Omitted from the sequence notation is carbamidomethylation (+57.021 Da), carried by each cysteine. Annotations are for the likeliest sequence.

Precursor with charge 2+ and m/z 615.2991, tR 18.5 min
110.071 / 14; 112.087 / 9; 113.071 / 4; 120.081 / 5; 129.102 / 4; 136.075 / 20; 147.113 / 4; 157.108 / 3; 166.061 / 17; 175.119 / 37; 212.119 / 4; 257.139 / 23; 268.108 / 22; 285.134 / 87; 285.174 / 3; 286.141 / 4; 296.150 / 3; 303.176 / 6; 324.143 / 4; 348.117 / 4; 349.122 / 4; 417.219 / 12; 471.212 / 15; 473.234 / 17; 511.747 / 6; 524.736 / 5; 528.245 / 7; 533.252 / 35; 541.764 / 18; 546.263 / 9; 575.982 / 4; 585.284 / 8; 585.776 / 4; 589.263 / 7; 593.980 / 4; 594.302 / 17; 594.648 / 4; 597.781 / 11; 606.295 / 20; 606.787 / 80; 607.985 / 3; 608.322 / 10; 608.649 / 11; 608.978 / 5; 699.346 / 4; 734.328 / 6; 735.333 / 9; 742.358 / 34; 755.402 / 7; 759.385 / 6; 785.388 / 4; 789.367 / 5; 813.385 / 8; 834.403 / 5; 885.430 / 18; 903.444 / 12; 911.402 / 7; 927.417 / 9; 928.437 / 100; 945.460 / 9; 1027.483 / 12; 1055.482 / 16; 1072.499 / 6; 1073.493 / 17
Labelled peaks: y1 +R 175.12 | y2 +Q 303.18 | y3 +N 417.22 | y4 +E 546.26 | y6 +GR 759.39 | y7 +W 945.46 | y7^2 473.23 | y8^2 +H 541.76 | b2 +FH 285.13 | b3 +W 471.21 | b6 +GRE 813.39 | b7 +N 927.42 | b8 +Q 1055.48 | y1-18 157.11 | y6-17 742.36 | y7-17 928.44 | y8-17^2 533.25 | a2 257.14 | a6 785.39 | a8 1027.48 | p-18^2 606.30 | p-17^2 606.79 | internal HW-28 296.15 | internal HW 324.14 | Imm-H 110.07 | Imm-R-17 112.09 | Imm-F 120.08
Possible identities:
1. FHWGRENQR - 99%
PTMs: none
Molecular formula: C54H76N20O14
Precursor mass error: -1.1 ppm
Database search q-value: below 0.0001
Neutral mass: 1228.584 Da
Stretches of unproven order: G4-R5

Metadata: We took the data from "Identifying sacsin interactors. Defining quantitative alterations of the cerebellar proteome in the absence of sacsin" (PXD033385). Organisms in this study: Homo sapiens and Mus musculus. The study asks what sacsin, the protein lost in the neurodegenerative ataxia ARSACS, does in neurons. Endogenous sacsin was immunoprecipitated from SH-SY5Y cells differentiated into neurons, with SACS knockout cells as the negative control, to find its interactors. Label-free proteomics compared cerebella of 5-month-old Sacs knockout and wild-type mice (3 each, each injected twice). The digest was prepared with trypsin. Ion dissociation was performed by HCD.